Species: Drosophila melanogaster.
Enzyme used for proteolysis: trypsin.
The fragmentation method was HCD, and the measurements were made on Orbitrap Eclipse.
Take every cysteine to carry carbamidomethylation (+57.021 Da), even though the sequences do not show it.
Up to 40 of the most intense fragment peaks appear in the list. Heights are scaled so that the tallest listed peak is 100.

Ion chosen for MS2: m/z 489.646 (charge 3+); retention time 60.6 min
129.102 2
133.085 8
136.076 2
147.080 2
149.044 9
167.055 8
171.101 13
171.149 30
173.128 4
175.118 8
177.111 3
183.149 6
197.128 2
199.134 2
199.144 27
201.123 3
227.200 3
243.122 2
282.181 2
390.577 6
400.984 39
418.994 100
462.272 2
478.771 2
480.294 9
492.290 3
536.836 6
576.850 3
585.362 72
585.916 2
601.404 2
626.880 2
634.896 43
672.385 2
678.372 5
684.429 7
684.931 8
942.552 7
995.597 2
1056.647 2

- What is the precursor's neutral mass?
  It comes to 1465.916 Da, via (m/z − 1.00728) × 3.

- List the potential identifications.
  VVVPIAMRVLTLR (confidence 99%)

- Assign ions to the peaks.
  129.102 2 unassigned
133.085 8 unassigned
136.076 2 unassigned
147.080 2 unassigned
149.044 9 unassigned
167.055 8 unassigned
171.101 13 unassigned
171.149 30 a2
173.128 4 unassigned
175.118 8 y1
177.111 3 unassigned
183.149 6 unassigned
197.128 2 internal VP
199.134 2 unassigned
199.144 27 b2
201.123 3 unassigned
227.200 3 unassigned
243.122 2 unassigned
282.181 2 internal PIA
390.577 6 y10^3
400.984 39 unassigned
418.994 100 unassigned
462.272 2 unassigned
478.771 2 unassigned
480.294 9 y8^2
492.290 3 unassigned
536.836 6 y9^2
576.850 3 y10-NH3^2
585.362 72 y10^2
585.916 2 unassigned
601.404 2 y5
626.880 2 unassigned
634.896 43 y11^2
672.385 2 unassigned
678.372 5 unassigned
684.429 7 y12^2
684.931 8 y12^2+i
942.552 7 y8-NH3
995.597 2 unassigned
1056.647 2 unassigned